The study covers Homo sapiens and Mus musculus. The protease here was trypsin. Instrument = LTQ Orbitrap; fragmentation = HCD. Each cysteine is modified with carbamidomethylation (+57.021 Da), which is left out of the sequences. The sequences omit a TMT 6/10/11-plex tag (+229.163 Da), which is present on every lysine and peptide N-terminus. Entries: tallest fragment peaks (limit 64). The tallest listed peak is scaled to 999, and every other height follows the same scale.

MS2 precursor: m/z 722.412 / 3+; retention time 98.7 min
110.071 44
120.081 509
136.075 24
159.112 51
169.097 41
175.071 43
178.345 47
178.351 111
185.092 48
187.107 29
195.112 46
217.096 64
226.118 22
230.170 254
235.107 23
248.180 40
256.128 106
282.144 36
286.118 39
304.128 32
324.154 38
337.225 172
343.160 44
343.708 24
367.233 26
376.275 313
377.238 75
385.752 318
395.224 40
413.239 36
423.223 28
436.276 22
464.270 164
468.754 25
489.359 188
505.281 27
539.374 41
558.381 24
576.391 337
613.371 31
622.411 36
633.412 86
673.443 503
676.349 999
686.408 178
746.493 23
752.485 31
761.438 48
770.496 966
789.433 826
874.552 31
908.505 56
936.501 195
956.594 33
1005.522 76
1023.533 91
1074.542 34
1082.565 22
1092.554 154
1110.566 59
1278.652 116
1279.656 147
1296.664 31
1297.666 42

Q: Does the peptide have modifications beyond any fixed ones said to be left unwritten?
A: Modifications to report: none.

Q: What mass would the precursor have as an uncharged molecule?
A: Neutral mass = 3 × (m/z − 1.00728) = 2164.214 Da.

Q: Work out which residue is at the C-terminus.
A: Lysine (K)

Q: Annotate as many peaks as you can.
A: y1 376.275; y2 489.359; y3 576.391; y4 673.443; y4++ 337.225; y5 770.496; y5++ 385.752; y7 956.594; b1 377.238; b2 464.270; b4 676.349; b5 789.433; b6 936.501; b7 1023.533; b8 1110.566; b10 1296.664; y3-H2O 558.381; y5-H2O 752.485; b7-H2O 1005.522; b8-H2O 1092.554; b10-H2O 1278.652; a2 436.276; a5 761.438; a6 908.505; a8 1082.565; SV-CO internal 159.112; SV-H2O internal 169.097; SS internal 175.071; SP internal 185.092; SV internal 187.107; PP internal 195.112; FS-H2O internal 217.096; FS internal 235.107; PPS internal 282.144; F immonium 120.081; cleaved tag 230.170; b10-H2O 13C 1279.656; b10 13C 1297.666

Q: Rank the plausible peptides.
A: FSPDIFSSVSVPPSLK
Confidence: firm, 99%
Other contenders: nothing close

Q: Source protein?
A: Enhancer of mRNA-decapping protein 4 (EDC4, Q6P2E9, Homo sapiens), residues 396 to 411; the same sequence is also encoded elsewhere (other genes: 1).